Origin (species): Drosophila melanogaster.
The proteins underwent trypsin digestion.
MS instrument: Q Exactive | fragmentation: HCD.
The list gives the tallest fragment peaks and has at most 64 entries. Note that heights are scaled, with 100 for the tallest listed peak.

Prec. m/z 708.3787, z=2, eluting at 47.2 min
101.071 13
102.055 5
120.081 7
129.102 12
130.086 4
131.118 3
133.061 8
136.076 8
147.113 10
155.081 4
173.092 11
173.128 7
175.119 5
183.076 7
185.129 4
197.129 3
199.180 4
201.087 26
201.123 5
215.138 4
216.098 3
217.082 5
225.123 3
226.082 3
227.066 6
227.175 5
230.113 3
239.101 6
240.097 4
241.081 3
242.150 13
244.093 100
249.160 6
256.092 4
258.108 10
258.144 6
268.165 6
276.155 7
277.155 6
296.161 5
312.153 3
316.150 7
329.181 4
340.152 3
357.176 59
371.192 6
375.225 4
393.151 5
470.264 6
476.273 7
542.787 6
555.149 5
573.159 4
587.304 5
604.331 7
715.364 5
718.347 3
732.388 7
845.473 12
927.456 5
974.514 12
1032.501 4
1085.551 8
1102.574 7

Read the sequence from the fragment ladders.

For the precursor at m/z 708.3787 in charge state 2+, the neutral mass is 1414.743 Da.

We read the y series from the C-terminus, starting from water plus a proton (19.018):
y1 147.113: +128.095 = K
y2 276.155: +129.042 = E
y3 375.225: +99.070 = V
y4 476.273: +101.048 = T
y5 604.331: +128.058 = Q
y6 732.388: +128.057 = Q
y7 845.473: +113.085 = L/I
y8 974.514: +129.041 = E
y9 1102.574: +128.060 = Q
Delta mass, final y ion to intact peptide (MH+): 313.18 = residues not identified by this step

So far the sequence reads {313.18}QELQQTVEK, with masses in place of the unread parts. Mass does not tell L from I, so L stands for either.

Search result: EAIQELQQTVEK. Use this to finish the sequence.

313.18: EAI, 313.164 by calculation
The peptide's calculated mass is 1414.730 Da.

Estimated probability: 90%
Peaks accounted for: 201.087: b2+; 101.071: imm Q; 974.514: y8+; 845.473: y7+; 129.102: y1-H2O+; 173.092: a2+; 147.113: y1+; 1085.551: y9-NH3+; 732.388: y6+; 604.331: y5+; 476.273: y4+; 1102.574: y9+; 183.076: b2-H2O+; 276.155: y2+; 371.192: internal IQE; 258.144: y2-H2O+; 542.787: y9-H2O++; 102.055: a1+; 587.304: y5-NH3+; 715.364: y6-NH3+; 296.161: b3-H2O+; 375.225: y3+; 329.181: internal QTV; 130.086: y1-NH3+